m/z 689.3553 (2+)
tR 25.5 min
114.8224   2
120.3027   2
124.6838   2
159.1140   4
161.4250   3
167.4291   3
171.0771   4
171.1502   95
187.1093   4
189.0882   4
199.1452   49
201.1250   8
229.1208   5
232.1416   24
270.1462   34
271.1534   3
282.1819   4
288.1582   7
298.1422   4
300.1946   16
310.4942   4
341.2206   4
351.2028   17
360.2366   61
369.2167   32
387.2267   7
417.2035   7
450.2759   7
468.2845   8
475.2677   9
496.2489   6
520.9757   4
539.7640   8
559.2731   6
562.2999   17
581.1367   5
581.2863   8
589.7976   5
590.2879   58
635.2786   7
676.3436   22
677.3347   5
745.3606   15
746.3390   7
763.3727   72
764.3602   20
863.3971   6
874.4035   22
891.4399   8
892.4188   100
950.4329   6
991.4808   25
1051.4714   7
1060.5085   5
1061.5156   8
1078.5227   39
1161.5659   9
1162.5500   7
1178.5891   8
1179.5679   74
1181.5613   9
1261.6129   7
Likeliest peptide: VVTSVESNSN[Deamidated]GRK
Posterior probability: 99%
Modified residues: deamidation on N10
Measured neutral mass: 1376.696 Da
Identified fragments:
360.2366 → y3
475.2677 → y4
562.2999 → y5
676.3436 → y6
763.3727 → y7
892.4188 → y8
991.4808 → y9
496.2489 → y9^2+
1078.5227 → y10
539.7640 → y10^2+
1179.5679 → y11
590.2879 → y11^2+
199.1452 → b2
300.1946 → b3
387.2267 → b4
745.3606 → y7-H2O
746.3390 → y7-NH3
874.4035 → y8-H2O
1060.5085 → y10-H2O
1161.5659 → y11-H2O
1162.5500 → y11-NH3
581.2863 → y11-H2O^2+
1261.6129 → y12-NH3
282.1819 → b3-H2O
369.2167 → b4-H2O
468.2845 → b5-H2O
171.1502 → a2
159.1140 → internal-SV-CO
171.0771 → internal-TS-H2O
187.1093 → internal-SV
189.0882 → internal-TS
201.1250 → internal-VT
229.1208 → internal-VE
270.1462 → internal-VTS-H2O
288.1582 → internal-VTS
417.2035 → internal-TSVE

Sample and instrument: The sample was taken from Homo sapiens. Fragmentation by HCD.